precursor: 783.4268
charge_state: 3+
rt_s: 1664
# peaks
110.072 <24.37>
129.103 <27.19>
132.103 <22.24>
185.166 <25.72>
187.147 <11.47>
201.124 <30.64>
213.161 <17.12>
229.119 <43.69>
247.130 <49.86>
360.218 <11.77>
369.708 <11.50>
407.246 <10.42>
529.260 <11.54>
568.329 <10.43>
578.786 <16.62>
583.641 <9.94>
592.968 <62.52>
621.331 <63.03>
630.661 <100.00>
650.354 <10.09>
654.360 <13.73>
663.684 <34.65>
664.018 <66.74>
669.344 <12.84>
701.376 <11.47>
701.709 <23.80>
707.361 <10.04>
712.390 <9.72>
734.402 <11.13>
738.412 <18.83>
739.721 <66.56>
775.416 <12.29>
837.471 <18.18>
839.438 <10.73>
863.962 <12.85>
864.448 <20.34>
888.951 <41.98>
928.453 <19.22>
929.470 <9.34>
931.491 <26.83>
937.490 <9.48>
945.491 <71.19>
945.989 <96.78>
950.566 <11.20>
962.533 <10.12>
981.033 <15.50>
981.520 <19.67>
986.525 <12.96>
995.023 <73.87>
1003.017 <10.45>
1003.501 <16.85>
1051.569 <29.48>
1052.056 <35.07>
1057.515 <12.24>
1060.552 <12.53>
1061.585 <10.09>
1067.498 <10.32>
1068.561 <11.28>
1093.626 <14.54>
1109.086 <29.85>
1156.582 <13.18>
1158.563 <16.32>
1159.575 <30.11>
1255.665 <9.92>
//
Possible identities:
- VLGHKDYDEVVHRNNLVLDI (90%)
Formula: C104H166N30O32
Theoretical neutral mass: 2347.2284 Da
Precursor mass error: +12.8 ppm
Source protein: Glutamate 5-kinase (proB, A0A1M6FHX1)
Residues: 355-374
Observed mass: 2347.259 Da
Order not shown by the fragments: V1-L2, G3-H4, K5-D6, Y7-D8, H12-N15
Matched peaks: imm(H) at 110.072, y1 at 132.103, a2 at 185.166, b2 at 213.161, y2-H2O at 229.119, y2 at 247.130, y3 at 360.218, b4 at 407.246, b9^2+ at 529.260, b10^2+ at 578.786, b6 at 650.354, b15^2+ at 888.951, b8 at 928.453, b16^2+ at 945.491, b16^2+ M+1 at 945.989, b17-NH3^2+ at 986.525, b17^2+ at 995.023, b18^2+ at 1051.569, b9 at 1057.515, y18^2+ at 1068.561, y9 at 1093.626, b19^2+ at 1109.086, b10 at 1156.582, b11 at 1255.665

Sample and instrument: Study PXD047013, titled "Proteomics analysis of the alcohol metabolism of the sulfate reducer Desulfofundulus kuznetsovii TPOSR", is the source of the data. The sample originates from Desulfofundulus sp. TPOSR. Recorded for this sample: strain: TPOSR (DSM 110707); genome: GCF_011393055.1; material: cells; treatment: lactate (20 mM) as electron donor; time: mid-exponential phase. Digestion enzyme: trypsin. For these measurements the instrument was Orbitrap Exploris 480 and fragmentation was done by HCD.